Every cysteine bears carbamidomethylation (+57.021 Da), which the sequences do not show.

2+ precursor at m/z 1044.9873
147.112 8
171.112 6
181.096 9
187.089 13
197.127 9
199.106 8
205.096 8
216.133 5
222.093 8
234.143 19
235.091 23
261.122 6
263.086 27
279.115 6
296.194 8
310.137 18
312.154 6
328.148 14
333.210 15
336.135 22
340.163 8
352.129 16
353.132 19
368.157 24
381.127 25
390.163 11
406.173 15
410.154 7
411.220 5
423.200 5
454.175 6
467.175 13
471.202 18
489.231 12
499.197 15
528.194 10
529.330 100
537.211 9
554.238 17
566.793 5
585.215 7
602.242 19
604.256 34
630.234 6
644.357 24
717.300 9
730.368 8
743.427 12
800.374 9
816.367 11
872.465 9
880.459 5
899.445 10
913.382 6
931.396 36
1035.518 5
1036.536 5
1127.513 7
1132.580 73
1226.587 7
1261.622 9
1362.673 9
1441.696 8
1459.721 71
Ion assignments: 147.11 [y1 +K], 234.14 [y2 +S], 333.21 [y3 +V], 529.33 [y5 +PV], 644.36 [y6 +D], 743.43 [y7 +V], 872.47 [y8 +E], 1035.52 [y9 +Y], 1132.58 [y10 +P], 566.79 [y10²⁺], 1261.62 [y11 +E], 1362.67 [y12 +T], 1459.72 [y13 +P], 730.37 [y13²⁺], 263.09 [b2 +MM], 410.15 [b3 +F], 467.18 [b4 +G], 630.23 [b5 +Y], 216.13 [y2-H2O], 235.09 [a2], 602.24 [a5], 171.11 [internal PT-CO], 181.10 [internal PT-H2O], 197.13 [internal PV], 199.11 [internal PT], 205.10 [internal FG], 261.12 [internal YP], 279.12 [internal MF], 296.19 [internal PVV], 310.14 [internal PTE-H2O], 312.15 [internal VDP], 328.15 [internal PTE], 336.14 [internal MFG], 368.16 [internal FGY], 390.16 [internal EPY], 411.22 [internal VDPV], 489.23 [internal PYEV], 499.20 [internal MFGY], 604.26 [internal PYEVD], 717.30 [internal PTEPYE]
Candidates, best first: {"MMFGYPTEPYEVDPVVSK": "99%"}
Modified residues: none | Formula: C96H141N19O29S2 | Intensity explained: 71% | Bonds covered: 15 of 17 | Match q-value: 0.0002 | Precursor neutral mass: 2087.960 Da | Order taken from the database: P14-V15

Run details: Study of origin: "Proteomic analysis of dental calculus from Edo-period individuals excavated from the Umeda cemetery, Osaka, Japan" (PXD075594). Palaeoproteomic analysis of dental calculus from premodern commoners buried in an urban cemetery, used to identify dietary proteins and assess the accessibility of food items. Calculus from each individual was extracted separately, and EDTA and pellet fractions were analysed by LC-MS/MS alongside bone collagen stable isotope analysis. Recorded for this sample: organism: Homo sapiens; material: dental calculus (archaeological). Cleavage enzyme: trypsin. The spectra come from Q Exactive Plus, and fragmentation was by HCD.